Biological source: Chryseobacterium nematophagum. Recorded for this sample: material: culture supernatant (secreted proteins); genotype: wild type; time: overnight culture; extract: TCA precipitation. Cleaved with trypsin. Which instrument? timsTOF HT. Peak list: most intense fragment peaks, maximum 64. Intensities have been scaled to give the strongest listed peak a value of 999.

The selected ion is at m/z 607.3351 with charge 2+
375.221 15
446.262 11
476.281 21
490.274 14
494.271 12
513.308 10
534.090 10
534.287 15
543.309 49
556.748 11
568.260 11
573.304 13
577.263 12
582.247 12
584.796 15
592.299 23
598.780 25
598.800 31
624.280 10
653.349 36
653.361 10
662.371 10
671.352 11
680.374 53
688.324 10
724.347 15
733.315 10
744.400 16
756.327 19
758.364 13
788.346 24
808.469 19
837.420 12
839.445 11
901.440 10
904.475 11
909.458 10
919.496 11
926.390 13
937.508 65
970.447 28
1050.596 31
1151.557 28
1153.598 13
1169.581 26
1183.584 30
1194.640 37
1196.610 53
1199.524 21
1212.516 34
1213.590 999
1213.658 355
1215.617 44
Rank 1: YLEKHPAVEK [90%]
Modifications: none
Error: +4.4 ppm
Share of listed intensity explained: 29%
Order not shown by the fragments: V8-K10
Peak annotations: 375.22 = y3, 446.26 = y4, 534.29 = b4, 543.31 = y5, 653.35 = b5-H2O, 662.37 = y6-H2O, 671.35 = b5, 680.37 = y6, 808.47 = y7, 839.45 = b7, 919.50 = y8-H2O, 937.51 = y8, 1050.60 = y9, 1213.66 = p